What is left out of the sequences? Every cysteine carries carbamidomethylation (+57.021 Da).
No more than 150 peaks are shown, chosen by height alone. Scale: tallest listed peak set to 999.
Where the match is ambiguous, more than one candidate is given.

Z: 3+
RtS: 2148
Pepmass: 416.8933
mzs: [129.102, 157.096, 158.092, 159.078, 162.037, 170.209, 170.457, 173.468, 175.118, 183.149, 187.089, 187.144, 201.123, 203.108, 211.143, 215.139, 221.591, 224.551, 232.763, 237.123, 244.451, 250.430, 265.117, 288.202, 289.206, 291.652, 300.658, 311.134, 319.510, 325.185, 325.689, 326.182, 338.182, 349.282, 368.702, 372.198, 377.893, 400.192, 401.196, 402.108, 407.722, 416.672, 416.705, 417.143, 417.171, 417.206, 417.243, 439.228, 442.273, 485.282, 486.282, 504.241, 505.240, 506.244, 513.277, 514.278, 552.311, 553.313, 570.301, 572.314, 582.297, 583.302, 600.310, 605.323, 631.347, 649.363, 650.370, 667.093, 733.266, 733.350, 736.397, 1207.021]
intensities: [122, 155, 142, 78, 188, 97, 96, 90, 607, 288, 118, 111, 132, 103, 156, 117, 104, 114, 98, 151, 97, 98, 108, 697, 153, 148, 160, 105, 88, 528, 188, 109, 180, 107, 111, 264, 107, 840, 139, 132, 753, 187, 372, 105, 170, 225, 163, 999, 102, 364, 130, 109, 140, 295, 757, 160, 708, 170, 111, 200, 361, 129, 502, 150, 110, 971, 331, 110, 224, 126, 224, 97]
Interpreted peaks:
| m/z | ion |
|---|---|
| 175.12 | y(1) +R |
| 338.18 | y(2) +Y |
| 439.23 | y(3) +T |
| 552.31 | y(4) +I |
| 649.36 | y(5) +P |
| 325.19 | y(5)²⁺ |
| 736.40 | y(6) +S |
| 368.70 | y(6)²⁺ |
| 400.19 | b(4) |
| 513.28 | b(5) +I |
| 600.31 | b(6) +S |
| 300.66 | b(6)²⁺ |
| 158.09 | y(1)-NH3 |
| 631.35 | y(5)-H2O |
| 582.30 | b(6)-H2O |
| 291.65 | b(6)-H2O²⁺ |
| 372.20 | a(4) |
| 485.28 | a(5) |
| 572.31 | a(6) |
| 183.15 | int PI-CO |
| 187.14 | int IT-CO |
| 201.12 | int IS |
| 211.14 | int PI |
| 215.14 | int IT |
| 237.12 | int TY-CO |
| 265.12 | int TY |
| 325.69 | y(5)²⁺ 13C |
| 401.20 | b(4) 13C |
| 486.28 | a(5) 13C |
| 514.28 | b(5) 13C |
| 553.31 | y(4) 13C |
| 583.30 | b(6)-H2O 13C |
| 650.37 | y(5) 13C |
Ranking:
  RDGAISPITYR | high
PTMs: none; Elemental formula: C54H89N17O17; Theoretical neutral mass: 1247.6622 Da; Precursor mass error: -3.3 ppm; Explained intensity: 62%; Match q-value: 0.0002; Source protein: DNA 3'-5' helicase (uvrD, A0A060HEP5); Protein's organism: Nitrososphaera viennensis; Observed mass: 1247.658 Da; Residues whose order the peaks leave open: R1-A4

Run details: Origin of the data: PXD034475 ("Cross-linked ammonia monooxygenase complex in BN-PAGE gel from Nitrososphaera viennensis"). Source organism: Nitrososphaera viennensis EN76. Conditions of this sample: strain: EN76; material: membrane protein complex (ammonia monooxygenase band); treatment: DSSO cross-linking; medium: freshwater medium with ammonium chloride and pyruvate, continuous culture; extract: DDM membrane extract, BN-PAGE band 7. The peptides come from proteins digested with trypsin. Recorded with HCD fragmentation (instrument: Q Exactive HF).